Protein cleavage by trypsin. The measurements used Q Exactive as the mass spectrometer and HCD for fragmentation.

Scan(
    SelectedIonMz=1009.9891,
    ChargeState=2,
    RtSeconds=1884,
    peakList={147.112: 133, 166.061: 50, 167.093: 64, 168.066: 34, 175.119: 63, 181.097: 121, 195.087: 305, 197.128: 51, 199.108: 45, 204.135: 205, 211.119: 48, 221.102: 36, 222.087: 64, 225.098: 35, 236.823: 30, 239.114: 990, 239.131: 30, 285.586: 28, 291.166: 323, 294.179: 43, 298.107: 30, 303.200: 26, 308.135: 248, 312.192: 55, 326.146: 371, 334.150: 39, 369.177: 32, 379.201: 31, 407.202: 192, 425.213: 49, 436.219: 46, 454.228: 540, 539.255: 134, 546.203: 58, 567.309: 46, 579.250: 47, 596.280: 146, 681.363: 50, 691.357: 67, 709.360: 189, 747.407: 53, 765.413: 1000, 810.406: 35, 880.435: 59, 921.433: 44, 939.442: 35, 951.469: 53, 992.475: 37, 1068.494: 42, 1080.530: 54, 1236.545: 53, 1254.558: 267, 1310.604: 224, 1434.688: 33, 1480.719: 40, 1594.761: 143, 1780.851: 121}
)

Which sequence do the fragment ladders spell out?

The uncharged mass of the precursor at m/z 1009.9891 (2+) is 2017.964 Da.

The y ions, taken from the C-terminus, build up from water plus a proton (19.018):
y1 147.112: +128.094 = K
y2 204.135: +57.023 = G
y3 291.166: +87.031 = S
y4 454.228: +163.062 = Y
y5 567.309: +113.081 = L/I
y7 765.413: +198.104 = possibly P + T (order not shown)
y8 880.435: +115.022 = D
y9 951.469: +71.034 = A
y10 1080.530: +129.061 = E
y12 1310.604: +230.074 = possibly E + T (order not shown)
y14 1480.719: +170.115 = possibly A + V, or G + L/I (order not shown)
y15 1594.761: +114.042 = N
y(n) 1780.851: +186.090 = possibly W, or S + V (order not shown)
The gap from the last y ion to the whole peptide (MH+) is 238.12, which corresponds to possibly H + T (order not shown)

b ladder as read from the N-terminus, with a proton (1.007) as the base:
b2 239.114: +238.107 = possibly H + T (order not shown)
b3 326.146: +87.032 = S
b4 425.213: +99.067 = V
b5 539.255: +114.042 = N
b6 596.280: +57.025 = G
b7 709.360: +113.080 = L/I
b8 810.406: +101.046 = T
b9 939.442: +129.036 = E
b10 1068.494: +129.052 = E
b(n) 1254.558: +186.064 = possibly W, or A + D, or E + G (order not shown)

Together the steps give {238.107}SVNGLTEEAD{198.104}LYSGK, with each open stretch written as its mass. I and L are not distinguished.

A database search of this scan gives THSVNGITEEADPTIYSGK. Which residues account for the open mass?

238.107 = TH (calculated 238.107)
198.104 = PT (calculated 198.100)
Peptide mass: 2017.959 Da (calculated).

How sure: 99%
Peak identities: 147.112: y1, 181.097: PT-H2O internal, 199.108: PT internal, 204.135: y2, 211.119: a2, 221.102: b2-H2O, 225.098: HS internal, 239.114: b2, 291.166: y3, 294.179: PTI-H2O internal, 308.135: b3-H2O, 312.192: PTI internal, 326.146: b3, 407.202: b4-H2O, 425.213: b4, 436.219: y4-H2O, 454.228: y4, 539.255: b5, 567.309: y5, 579.250: b6-NH3, 596.280: b6, 681.363: a7, 691.357: b7-H2O, 709.360: b7, 747.407: y7-H2O, 765.413: y7, 810.406: b8, 880.435: y8, 921.433: b9-H2O, 939.442: b9, 951.469: y9, 1068.494: b10, 1080.530: y10, 1236.545: b12-H2O, 1254.558: b12, 1310.604: y12, 1480.719: y14, 1594.761: y15, 1780.851: y17